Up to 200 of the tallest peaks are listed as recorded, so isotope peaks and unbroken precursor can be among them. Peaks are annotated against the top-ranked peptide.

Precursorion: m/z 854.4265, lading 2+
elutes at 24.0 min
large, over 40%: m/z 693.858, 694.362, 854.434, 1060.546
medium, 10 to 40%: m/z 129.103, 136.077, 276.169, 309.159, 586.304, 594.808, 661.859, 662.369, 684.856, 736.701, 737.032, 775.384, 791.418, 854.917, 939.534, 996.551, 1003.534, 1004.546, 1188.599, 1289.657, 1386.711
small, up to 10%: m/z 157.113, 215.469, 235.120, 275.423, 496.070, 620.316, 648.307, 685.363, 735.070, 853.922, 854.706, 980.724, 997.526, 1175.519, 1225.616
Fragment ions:
276.169 → y2 +TR
1003.534 → y9
1060.546 → y10 +G
1188.599 → y11 +Q
594.808 → y11++
1289.657 → y12 +T
1386.711 → y13 +P
693.858 → y13++
775.384 → y14++ +Y
648.307 → b6
939.534 → y9-CH4SO
996.551 → y10-CH4SO
586.304 → y11-NH3++
661.859 → y13-CH4SO++
684.856 → y13-H2O++
136.077 → Imm-Y
685.363 → y13-H2O++ 13C
694.362 → y13++ 13C
Match: TGYPTQGPEM[+15.9949]VAAITR
Posterior probability: 90%
Precursor error: +5.1 ppm
Explained intensity: 61%
Backbone bonds with an ion: 7 of 15
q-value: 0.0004
Measured neutral mass: 1706.838 Da

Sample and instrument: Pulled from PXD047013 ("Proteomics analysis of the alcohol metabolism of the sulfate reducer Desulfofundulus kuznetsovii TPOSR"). The sample was prepared from Desulfofundulus sp. TPOSR. Sample conditions: strain: TPOSR (DSM 110707); genome: GCF_011393055.1; material: cells; treatment: lactate (20 mM) as electron donor; time: mid-exponential phase. Enzyme: trypsin. Peptides were fragmented with HCD and the spectra were recorded on Orbitrap Exploris 480.